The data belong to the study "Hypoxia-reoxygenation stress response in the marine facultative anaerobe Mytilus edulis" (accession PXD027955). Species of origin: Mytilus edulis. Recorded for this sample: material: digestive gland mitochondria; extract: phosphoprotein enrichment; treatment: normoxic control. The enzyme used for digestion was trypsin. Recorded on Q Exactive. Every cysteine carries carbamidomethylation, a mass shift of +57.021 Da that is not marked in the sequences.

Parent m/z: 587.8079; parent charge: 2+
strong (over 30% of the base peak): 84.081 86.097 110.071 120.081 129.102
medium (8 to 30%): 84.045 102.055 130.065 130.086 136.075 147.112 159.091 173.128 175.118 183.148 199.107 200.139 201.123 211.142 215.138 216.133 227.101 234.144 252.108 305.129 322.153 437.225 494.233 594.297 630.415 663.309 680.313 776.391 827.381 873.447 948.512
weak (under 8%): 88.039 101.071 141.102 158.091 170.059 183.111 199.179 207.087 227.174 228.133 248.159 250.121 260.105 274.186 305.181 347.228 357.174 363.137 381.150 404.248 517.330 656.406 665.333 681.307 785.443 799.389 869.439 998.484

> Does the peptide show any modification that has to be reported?
No, nothing to report.

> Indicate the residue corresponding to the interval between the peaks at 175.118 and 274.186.
A difference of 99.068 is observed; it matches valine (V), residue mass 99.068.

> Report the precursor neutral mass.
Mass (neutral) 1173.601 Da, computed as (m/z − 1.00728) × 2.

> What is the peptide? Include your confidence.
SLTPLMEEVR [highly likely, 95%]

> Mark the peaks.
175.118 [y1]; 274.186 [y2]; 663.309 [y5]; 776.391 [y6]; 873.447 [y7]; 437.225 [y7++]; 201.123 [b2]; 158.091 [y1-NH3]; 183.111 [b2-H2O]; 173.128 [a2]; 84.045 [immonium E-H2O]; 86.097 [immonium L/I]; 102.055 [immonium E]
Probably co-isolated: HNEIWFISK, charge 2, m/z 587.31; its peaks: 147.112 [y1]; 234.144 [y2]; 252.108 [b2]; 347.228 [y3]; 381.150 [b3]; 494.233 [b4]; 680.313 [b5]; 827.381 [b6]